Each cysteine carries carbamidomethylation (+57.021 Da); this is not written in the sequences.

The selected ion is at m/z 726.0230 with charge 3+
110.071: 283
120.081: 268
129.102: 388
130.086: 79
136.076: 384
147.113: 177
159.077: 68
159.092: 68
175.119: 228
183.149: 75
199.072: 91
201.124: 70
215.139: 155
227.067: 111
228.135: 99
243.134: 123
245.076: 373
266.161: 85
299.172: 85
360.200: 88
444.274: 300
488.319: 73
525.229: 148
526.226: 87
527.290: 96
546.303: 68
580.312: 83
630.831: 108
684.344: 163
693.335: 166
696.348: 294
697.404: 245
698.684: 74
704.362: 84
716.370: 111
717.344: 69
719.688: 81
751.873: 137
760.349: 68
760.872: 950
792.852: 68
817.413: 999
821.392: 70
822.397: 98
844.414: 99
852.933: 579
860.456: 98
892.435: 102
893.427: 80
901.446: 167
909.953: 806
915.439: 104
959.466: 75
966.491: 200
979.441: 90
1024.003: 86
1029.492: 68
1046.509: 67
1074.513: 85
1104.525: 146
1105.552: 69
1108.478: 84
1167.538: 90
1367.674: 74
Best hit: EDINAIEMEEDKRDLISR (confidence 0.99)
Monoisotopic mass: 2175.0478 Da | Error: -0.3 ppm | Matched intensity: 56% | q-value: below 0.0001 | Residues whose order the peaks leave open: E9-D11, K12-D14, L15-S17
Peaks accounted for: 817.413 = y13(2+); 760.872 = y12(2+); 909.953 = y15(2+); 852.933 = y14(2+); 245.076 = b2; 444.274 = y7(2+); 696.348 = y11(2+); 175.119 = y1; 966.491 = y16(2+); 901.446 = y15-17(2+); 215.139 = int(IE-28); 525.229 = b5-18; 751.873 = y12-18(2+); 243.134 = int(IE); 227.067 = b2-18; 630.831 = y10(2+); 844.414 = y14-17(2+); 228.135 = int(IN); 1024.003 = y17(2+); 299.172 = int(INA); 488.319 = y4; 201.124 = int(IS)

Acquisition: Organisms in this study: Homo sapiens and Mus musculus. Sample details: strain: C57BL/6; material: cerebellum; genotype: wild type; extract: whole tissue lysate (8 M urea); method: Orbitrap Exploris 480. Digestion: trypsin. Fragmented by HCD.